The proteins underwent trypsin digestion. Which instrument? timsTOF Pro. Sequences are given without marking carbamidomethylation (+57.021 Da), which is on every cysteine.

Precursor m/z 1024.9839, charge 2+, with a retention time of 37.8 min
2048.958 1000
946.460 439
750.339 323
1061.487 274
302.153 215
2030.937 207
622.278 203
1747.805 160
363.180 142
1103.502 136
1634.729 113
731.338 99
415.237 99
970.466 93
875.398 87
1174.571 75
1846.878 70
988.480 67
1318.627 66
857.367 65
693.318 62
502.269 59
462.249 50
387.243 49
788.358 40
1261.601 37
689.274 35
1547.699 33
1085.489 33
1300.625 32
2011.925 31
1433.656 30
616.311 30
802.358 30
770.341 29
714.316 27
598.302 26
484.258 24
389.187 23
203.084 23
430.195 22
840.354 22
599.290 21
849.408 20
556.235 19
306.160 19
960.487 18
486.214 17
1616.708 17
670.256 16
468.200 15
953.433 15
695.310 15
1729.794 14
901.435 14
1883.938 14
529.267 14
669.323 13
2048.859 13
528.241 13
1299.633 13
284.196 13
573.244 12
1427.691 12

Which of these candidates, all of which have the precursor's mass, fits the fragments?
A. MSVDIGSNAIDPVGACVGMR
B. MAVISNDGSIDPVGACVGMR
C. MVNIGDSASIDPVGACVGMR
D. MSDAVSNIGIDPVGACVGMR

B

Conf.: 99%
Peak identities:
m/z 203.084: b2
m/z 284.196: int(AVI)
m/z 302.153: b3
m/z 306.160: y2
m/z 363.180: y3
m/z 387.243: a4
m/z 415.237: b4
m/z 430.195: int(ISND)
m/z 462.249: y4
m/z 484.258: b5-H2O
m/z 502.269: b5
m/z 598.302: b6-H2O
m/z 599.290: b6-NH3
m/z 616.311: b6
m/z 622.278: y5
m/z 693.318: y6
m/z 714.316: b7-NH3
m/z 731.338: b7
m/z 750.339: y7
m/z 770.341: b8-H2O
m/z 788.358: b8
m/z 849.408: y8
m/z 875.398: b9
m/z 946.460: y9
m/z 960.487: a10
m/z 970.466: b10-H2O
m/z 988.480: b10
m/z 1061.487: y10
m/z 1085.489: b11-H2O
m/z 1103.502: b11
m/z 1174.571: y11
m/z 1261.601: y12
m/z 1299.633: b13
m/z 1300.625: y13-H2O
m/z 1318.627: y13
m/z 1427.691: b15
m/z 1433.656: y14
m/z 1547.699: y15
m/z 1616.708: y16-H2O
m/z 1634.729: y16
m/z 1729.794: y17-H2O
m/z 1747.805: y17
m/z 1846.878: y18
m/z 2048.958: parent